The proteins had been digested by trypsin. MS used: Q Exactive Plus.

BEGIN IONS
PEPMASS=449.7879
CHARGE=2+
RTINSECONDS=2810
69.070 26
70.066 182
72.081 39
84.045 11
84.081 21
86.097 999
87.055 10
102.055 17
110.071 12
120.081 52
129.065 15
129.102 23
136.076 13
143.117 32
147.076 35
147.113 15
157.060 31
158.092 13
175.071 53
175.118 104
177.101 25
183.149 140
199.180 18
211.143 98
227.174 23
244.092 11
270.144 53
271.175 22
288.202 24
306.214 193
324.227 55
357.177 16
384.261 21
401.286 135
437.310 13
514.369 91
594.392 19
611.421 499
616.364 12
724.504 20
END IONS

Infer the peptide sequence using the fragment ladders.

The precursor is at m/z 449.7879, its charge is 2+, and its neutral mass is 897.561 Da.

Series: y; read from: C-terminus; start: water plus a proton (19.018):
y1 175.118: +156.100 = R
y2 288.202: +113.084 = L/I
y3 401.286: +113.084 = L/I
y4 514.369: +113.083 = L/I
y5 611.421: +97.052 = P
y6 724.504: +113.083 = L/I
Last y ion to MH+: 174.06 = a mass that would fit S + S

Together the steps give <174.06>LPLLLR, with each open stretch written as its mass. L = Leu or Ile.

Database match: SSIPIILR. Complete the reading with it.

- SS: calculated 174.064, observed 174.06
Whole peptide: calculated 897.565 Da, measured 897.561.

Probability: 0.99
Explained peaks:
y1 175.118
y2 288.202
y3 401.286
y4 514.369
y5 611.421
y5++ 306.214
y6 724.504
b2 175.071
y1-NH3 158.092
y2-NH3 271.175
y3-NH3 384.261
y5-NH3 594.392
b2-H2O 157.060
b3-H2O 270.144
a2 147.076
int IP-CO 183.149
int II-CO 199.180
int IP 211.143
int II 227.174
int IPI 324.227
int IPII 437.310
imm(P) 70.066
imm(L/I) 86.097